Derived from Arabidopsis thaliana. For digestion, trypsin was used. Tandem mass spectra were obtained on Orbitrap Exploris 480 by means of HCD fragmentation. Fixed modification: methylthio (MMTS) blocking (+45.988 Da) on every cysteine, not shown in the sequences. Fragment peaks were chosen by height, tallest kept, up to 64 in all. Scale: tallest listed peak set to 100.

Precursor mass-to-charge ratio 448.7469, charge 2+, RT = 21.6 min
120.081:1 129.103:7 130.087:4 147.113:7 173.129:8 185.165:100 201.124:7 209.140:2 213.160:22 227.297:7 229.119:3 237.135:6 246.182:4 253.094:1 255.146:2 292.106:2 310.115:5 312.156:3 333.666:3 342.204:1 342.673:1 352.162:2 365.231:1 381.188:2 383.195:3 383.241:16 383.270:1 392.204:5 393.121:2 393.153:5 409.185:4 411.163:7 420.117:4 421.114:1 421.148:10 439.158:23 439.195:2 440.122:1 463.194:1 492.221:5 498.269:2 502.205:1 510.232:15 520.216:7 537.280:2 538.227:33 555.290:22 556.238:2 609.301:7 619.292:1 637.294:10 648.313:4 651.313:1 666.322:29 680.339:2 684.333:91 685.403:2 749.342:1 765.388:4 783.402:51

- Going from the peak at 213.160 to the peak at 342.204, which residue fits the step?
  Taking the difference yields 129.044, in agreement with glutamate (E), residue mass 129.043.

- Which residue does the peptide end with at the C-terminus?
  Lysine (K).

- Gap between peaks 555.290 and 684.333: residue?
  Here the gap is 129.043, a match for glutamate (E) with its residue mass of 129.043.

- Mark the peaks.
  129.103 y1-H2O | 130.087 y1-NH3 | 147.113 y1 | 185.165 a2 | 201.124 int(VE-CO) | 209.140 int(HV-CO) | 213.160 b2 | 229.119 int(VE) | 237.135 int(HV) | 246.182 y2 | 253.094 int(DH) | 310.115 int(GDH) | 333.666 y6-H2O(2+) | 342.204 b3 | 342.673 y6(2+) | 352.162 int(DHV) | 365.231 y3-H2O | 383.195 y7-H2O(2+) | 383.241 y3 | 392.204 y7(2+) | 409.185 int(GDHV) | 439.158 int(EGDH) | 498.269 y4 | 537.280 y5-H2O | 555.290 y5 | 651.313 b6 | 666.322 y6-H2O | 684.333 y6 | 765.388 y7-H2O | 783.402 y7

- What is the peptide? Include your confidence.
  1. IVEGDHVK | 0.99

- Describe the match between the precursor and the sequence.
  The m/z should be 448.7454 in theory, so the error is +3.2 ppm.

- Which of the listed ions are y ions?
  y1, y2, y3, y4, y5, y6 and y7.

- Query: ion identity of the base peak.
  Ion a2 is the peak at m/z 185.165: the first 2 residues (IV), charge 1+, minus CO.

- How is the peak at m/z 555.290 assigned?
  m/z 555.290 is identified as y5, representing the last 5 residues (GDHVK), charge 1+.